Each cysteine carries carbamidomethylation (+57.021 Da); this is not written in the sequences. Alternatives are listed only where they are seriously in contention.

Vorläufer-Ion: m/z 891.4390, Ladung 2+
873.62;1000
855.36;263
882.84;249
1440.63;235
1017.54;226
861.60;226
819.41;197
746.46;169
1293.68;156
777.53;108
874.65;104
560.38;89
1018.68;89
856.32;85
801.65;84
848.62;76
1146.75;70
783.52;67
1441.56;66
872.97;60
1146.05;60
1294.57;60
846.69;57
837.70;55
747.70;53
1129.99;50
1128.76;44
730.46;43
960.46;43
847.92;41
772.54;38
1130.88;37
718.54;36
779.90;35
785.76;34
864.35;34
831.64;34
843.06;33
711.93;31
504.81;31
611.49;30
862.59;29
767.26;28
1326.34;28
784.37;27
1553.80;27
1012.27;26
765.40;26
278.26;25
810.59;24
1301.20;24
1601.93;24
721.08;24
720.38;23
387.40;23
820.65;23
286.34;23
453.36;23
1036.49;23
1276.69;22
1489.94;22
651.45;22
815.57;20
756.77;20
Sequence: NNLFFEGVDWEHIR[+6.0201] - 0.99
PTMs: a heavy SILAC label on R14
Theoretical neutral mass: 1780.8628 Da
Precursor mass error: +0.3 ppm
Explained intensity: 36%
From protein: Serine/threonine-protein kinase 38 (Stk38, Q91VJ4)
Residues: 378-391
Protein's organism: Mus musculus
Precursor neutral mass: 1780.863 Da
Stretches of unproven order: E11-I13
Marked peaks: 560.38 (y4) | 746.46 (y5) | 861.60 (y6) | 960.46 (y7) | 1017.54 (y8) | 1146.75 (y9) | 1293.68 (y10) | 1440.63 (y11) | 721.08 (y11^2) | 1553.80 (y12) | 777.53 (y12^2) | 765.40 (b6) | 1036.49 (b9) | 1601.93 (b13) | 801.65 (b13^2) | 1276.69 (y10-NH3) | 862.59 (y6 13C) | 1018.68 (y8 13C) | 1294.57 (y10 13C) | 1441.56 (y11 13C)

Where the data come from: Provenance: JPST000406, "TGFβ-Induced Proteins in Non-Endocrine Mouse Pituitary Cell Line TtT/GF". Sampled organism(s): Mus musculus. Experimental condition: strain: TtT/GF; material: cultured cells; silac mix: vehicle (light) and SB431542 TGFβ receptor I inhibitor (heavy); fraction: fraction 5. Digestion: trypsin. For these measurements the instrument was LTQ Orbitrap. Fragments were measured at unit resolution, so match them within 0.5 m/z.